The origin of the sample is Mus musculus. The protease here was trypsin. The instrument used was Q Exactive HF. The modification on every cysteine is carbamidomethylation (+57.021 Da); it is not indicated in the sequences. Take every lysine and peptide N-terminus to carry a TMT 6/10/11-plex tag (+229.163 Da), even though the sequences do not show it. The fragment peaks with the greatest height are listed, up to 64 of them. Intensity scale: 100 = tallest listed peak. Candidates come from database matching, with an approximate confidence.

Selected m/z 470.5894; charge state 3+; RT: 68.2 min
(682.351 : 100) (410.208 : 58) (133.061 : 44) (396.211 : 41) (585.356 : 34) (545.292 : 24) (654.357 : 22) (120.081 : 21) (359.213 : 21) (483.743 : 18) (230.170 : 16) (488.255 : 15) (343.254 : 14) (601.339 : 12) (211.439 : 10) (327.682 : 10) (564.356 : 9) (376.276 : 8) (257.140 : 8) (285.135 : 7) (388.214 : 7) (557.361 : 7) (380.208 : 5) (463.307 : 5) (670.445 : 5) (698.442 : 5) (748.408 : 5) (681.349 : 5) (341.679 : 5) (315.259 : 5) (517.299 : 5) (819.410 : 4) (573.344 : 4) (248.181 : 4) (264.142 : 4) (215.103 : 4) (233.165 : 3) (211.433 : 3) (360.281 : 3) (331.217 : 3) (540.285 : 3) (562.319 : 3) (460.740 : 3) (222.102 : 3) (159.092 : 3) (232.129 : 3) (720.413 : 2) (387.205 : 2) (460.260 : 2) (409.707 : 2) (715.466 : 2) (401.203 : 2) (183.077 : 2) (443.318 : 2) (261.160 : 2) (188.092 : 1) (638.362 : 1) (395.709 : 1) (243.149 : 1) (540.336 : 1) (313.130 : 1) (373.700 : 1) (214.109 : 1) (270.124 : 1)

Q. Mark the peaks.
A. [(120.081, "imm F"), (133.061, "y1"), (159.092, "imm W"), (215.103, "y2-NH3"), (230.170, "intact tag"), (232.129, "y2"), (233.165, "int FL-CO"), (257.140, "int HF-CO"), (261.160, "int FL"), (285.135, "int HF"), (331.217, "a1"), (341.679, "b3^2+"), (359.213, "b1"), (401.203, "b4-H2O^2+"), (410.208, "b4^2+"), (483.743, "b5^2+"), (517.299, "a2"), (540.285, "b6^2+"), (545.292, "b2"), (654.357, "a3"), (682.351, "b3"), (819.410, "b4")]

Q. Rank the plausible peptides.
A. {"EWHHFLVVN": "high"}

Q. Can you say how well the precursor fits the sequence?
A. The theoretical m/z is 470.5891, which gives an error of +0.6 ppm.